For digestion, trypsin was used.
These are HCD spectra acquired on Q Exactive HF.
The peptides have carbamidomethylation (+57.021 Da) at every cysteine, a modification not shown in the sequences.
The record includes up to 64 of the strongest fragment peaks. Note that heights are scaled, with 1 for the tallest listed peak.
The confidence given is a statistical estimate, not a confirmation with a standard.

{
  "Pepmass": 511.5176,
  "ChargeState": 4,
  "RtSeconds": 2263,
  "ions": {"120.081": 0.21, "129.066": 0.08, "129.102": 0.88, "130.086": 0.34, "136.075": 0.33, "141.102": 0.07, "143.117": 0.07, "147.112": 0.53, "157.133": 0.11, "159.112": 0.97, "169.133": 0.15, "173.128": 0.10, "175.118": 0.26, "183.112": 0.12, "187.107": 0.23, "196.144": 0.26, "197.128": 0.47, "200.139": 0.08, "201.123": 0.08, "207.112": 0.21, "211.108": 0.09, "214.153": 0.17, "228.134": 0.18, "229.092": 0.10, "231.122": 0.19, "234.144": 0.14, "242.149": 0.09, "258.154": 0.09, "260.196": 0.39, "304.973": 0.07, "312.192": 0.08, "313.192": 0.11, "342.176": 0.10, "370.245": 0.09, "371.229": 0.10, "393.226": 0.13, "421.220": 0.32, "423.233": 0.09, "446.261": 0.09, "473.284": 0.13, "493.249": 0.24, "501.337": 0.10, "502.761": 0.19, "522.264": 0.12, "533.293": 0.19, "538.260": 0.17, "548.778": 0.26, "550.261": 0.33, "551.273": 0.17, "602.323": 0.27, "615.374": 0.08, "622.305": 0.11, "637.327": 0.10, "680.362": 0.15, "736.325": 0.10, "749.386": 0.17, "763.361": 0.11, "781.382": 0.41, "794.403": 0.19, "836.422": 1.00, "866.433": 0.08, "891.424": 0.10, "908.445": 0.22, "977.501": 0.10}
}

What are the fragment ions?
y1 at 147.11 | y2 at 260.20 | y4 at 501.34 | y5 at 615.37 | b2 at 258.15 | b3 at 421.22 | b4 at 550.26 | b6 at 736.33 | b8 at 977.50 | b10++ at 622.31 | y1-H2O at 129.10 | y1-NH3 at 130.09 | y3-H2O at 370.25 | y3-NH3 at 371.23 | b9-H2O++ at 548.78 | a3 at 393.23 | a4 at 522.26 | immonium Y at 136.08

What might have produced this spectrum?
RTYEEGLKHEANNLQLK
Confidence: 0.99
Not ruled out: n/a
Likely co-fragmented peptide: INNFSADIK (2+), giving b2 at 228.13 | b3 at 342.18 | y4 at 446.26 | y5 at 533.29 | y6 at 680.36 | y7 at 794.40 | y8 at 908.45